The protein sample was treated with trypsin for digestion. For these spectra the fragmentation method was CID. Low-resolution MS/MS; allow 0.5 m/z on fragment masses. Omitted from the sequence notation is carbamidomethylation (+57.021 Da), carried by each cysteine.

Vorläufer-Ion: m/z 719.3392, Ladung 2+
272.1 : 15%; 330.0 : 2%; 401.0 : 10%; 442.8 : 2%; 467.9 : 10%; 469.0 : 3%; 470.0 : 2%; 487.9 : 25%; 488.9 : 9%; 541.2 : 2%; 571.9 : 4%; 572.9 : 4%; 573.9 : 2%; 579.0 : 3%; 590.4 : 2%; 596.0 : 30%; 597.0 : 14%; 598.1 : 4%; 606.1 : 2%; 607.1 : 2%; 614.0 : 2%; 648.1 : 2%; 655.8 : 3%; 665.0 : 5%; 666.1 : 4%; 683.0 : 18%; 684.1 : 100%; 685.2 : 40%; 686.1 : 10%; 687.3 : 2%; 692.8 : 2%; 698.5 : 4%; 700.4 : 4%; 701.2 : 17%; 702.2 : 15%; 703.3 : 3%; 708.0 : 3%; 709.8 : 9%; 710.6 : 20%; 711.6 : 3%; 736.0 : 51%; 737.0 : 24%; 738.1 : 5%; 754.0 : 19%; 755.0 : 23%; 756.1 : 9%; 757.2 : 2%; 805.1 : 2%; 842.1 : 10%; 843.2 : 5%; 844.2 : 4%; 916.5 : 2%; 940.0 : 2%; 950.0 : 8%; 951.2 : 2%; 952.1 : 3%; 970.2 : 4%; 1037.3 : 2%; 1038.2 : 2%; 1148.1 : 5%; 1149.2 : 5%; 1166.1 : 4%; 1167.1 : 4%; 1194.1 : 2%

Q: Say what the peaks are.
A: y6 684.1 | b7-H2O 736.0 | y6 13C 685.2 | b5 596.0 | y4 487.9 | y7 755.0 | b7 754.0 | b6 683.0 | y2 272.1 | b5 13C 597.0 | y8 842.1 | y3 401.0 | b4 467.9 | y4 13C 488.9 | y7 13C 756.1 | b9 950.0 | b11-NH3 1149.2 | y8 13C 843.2 | b6-H2O 665.0 | b11-H2O 1148.1 | b11 1166.1 | y9 970.2 | b11 13C 1167.1 | b5-NH3 579.0 | b4 13C 469.0 | b10 1037.3 | b9 13C 951.2

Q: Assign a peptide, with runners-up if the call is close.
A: [Gln->pyro-Glu]-QNNQQSAPVSEPR (prob. 0.99)

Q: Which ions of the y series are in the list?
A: y2, y3, y4, y6, y7, y8 and y9.

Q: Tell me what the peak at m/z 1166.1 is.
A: Peak m/z 1166.1 -> b11: the first 11 residues (QNNQQSAPVSE), charge 1+.

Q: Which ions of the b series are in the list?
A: b4, b5, b6, b7, b9, b10 and b11.

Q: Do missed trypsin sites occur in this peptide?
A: It has none.